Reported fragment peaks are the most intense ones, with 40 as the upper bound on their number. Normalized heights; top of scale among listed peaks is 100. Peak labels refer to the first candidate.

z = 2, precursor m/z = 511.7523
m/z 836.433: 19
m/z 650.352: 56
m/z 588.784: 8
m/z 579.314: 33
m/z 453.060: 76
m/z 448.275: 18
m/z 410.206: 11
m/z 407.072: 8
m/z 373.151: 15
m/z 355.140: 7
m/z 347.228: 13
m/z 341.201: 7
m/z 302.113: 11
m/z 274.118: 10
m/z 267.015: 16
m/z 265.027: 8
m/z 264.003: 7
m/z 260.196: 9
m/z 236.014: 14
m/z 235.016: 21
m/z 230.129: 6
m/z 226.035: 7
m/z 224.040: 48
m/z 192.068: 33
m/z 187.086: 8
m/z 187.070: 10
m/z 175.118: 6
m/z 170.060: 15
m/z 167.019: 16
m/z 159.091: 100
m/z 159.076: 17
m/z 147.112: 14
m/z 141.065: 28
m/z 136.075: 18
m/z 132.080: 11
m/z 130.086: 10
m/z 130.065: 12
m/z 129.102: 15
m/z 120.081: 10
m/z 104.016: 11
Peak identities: 147.112 (y1 +K), 260.196 (y2 +L), 347.228 (y3 +S), 448.275 (y4 +T), 579.314 (y5 +M), 650.352 (y6 +A), 836.433 (y7 +W), 187.070 (b2 +AD), 373.151 (b3 +W), 129.102 (y1-H2O), 130.086 (y1-NH3), 410.206 (y7-NH3++), 355.140 (b3-H2O), 159.076 (a2), 274.118 (DW-CO internal), 302.113 (DW internal), 159.091 (imm W)
Likeliest peptide: ADWAMTSLK (prob. 0.99)
Molecular formula: C45H71N11O14S
Calculated monoisotopic mass: 1021.4903 Da
Mass error: -0.2 ppm
Intensity explained: 48%
Bonds covered: 7 of 8
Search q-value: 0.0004
Observed mass: 1021.490 Da
Stretches of unproven order: A1-D2

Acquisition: The proteins had been digested by trypsin. Spectrometer: Q Exactive HF.